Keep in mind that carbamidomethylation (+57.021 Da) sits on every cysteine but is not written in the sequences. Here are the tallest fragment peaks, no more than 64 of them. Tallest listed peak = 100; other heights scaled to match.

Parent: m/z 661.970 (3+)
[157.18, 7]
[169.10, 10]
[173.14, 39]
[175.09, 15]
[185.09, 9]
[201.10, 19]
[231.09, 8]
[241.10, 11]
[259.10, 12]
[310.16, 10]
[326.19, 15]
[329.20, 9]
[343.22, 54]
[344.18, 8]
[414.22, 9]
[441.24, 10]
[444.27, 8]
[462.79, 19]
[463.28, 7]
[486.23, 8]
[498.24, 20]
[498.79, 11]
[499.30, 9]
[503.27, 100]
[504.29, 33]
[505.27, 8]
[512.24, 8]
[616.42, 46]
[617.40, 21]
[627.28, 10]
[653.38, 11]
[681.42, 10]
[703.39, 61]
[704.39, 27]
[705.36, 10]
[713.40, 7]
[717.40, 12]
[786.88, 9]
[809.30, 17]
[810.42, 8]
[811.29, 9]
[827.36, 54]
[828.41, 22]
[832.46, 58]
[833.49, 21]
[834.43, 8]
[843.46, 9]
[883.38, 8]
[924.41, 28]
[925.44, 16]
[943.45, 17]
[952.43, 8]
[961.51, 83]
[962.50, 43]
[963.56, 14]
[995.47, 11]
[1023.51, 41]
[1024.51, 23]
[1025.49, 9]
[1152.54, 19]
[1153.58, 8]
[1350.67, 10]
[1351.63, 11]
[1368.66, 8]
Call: SIQMHDDPVEESICPAR
Conf.: 99%
Modifications: only the fixed ones; Formula: C81H130N24O30S2; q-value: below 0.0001; Source protein: Elongation factor Tu domain 2 protein (Nmar_0961, A9A2E6); Residues: 185-201; Neutral mass: 1982.888 Da
Fragment matches:
y1-H2O: 157.18
a2: 173.14
y1: 175.09
b2: 201.10
y3-NH3: 326.19
b3: 329.20
y3: 343.22
b7 2+: 414.22
b8 2+: 462.79
y4-NH3: 486.23
y4: 503.27
y4 M+1: 504.29
b9 2+: 512.24
y5: 616.42
y5 M+1: 617.40
y6: 703.39
y6 M+1: 704.39
b7-H2O: 809.30
b7-H2O M+1: 810.42
b7: 827.36
y7: 832.46
y7 M+1: 833.49
y15-H2O 2+: 883.38
b8: 924.41
b8 M+1: 925.44
y8-H2O: 943.45
y8: 961.51
y8 M+1: 962.50
b9: 1023.51
b9 M+1: 1024.51
b10: 1152.54
b10 M+1: 1153.58
b12-NH3: 1351.63
b12: 1368.66

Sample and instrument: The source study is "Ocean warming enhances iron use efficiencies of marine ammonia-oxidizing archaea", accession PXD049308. organism=Nitrosopumilus maritimus SCM1. The proteins underwent trypsin digestion. Spectra were acquired on Orbitrap Fusion. Fragments were measured at unit resolution, so match them within 0.5 m/z.